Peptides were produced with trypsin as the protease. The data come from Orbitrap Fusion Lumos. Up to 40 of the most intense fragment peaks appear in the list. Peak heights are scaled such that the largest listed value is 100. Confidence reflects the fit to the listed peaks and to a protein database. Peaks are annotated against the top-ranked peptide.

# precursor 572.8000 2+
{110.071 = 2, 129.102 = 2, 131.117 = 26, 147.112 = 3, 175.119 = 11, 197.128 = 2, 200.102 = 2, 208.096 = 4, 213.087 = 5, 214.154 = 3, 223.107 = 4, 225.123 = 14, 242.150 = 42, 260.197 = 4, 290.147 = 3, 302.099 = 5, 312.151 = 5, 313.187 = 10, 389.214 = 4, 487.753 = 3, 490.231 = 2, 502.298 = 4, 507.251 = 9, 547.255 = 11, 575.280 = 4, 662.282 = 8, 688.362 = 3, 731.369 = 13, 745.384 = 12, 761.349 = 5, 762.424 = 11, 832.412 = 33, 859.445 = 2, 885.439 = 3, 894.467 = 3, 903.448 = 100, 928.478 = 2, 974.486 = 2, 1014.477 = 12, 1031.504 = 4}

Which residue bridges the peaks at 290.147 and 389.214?
Subtraction gives 99.067, which matches the residue mass of valine (V) (99.068).

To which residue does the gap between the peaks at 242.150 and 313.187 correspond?
Difference 71.037, in line with alanine (A) (residue mass 71.037).

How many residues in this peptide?
A total of 11 residues.

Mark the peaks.
  175.119 y1
  200.102 int QA
  214.154 a2
  225.123 b2-NH3
  242.150 b2
  290.147 y2
  313.187 b3
  389.214 y3
  502.298 y4
  507.251 y10-H2O 2+
  688.362 y6
  745.384 y7
  832.412 y8
  885.439 y9-H2O
  903.448 y9
  1014.477 y10-NH3
  1031.504 y10

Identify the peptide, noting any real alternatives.
#1 LQASGDALVDR - 99%
Likely co-fragmented peptide: LQAAVDGPMDK/2 at m/z 572.79, with y1 147.112, y4 490.231, y5 547.255, y6 662.282, y7 761.349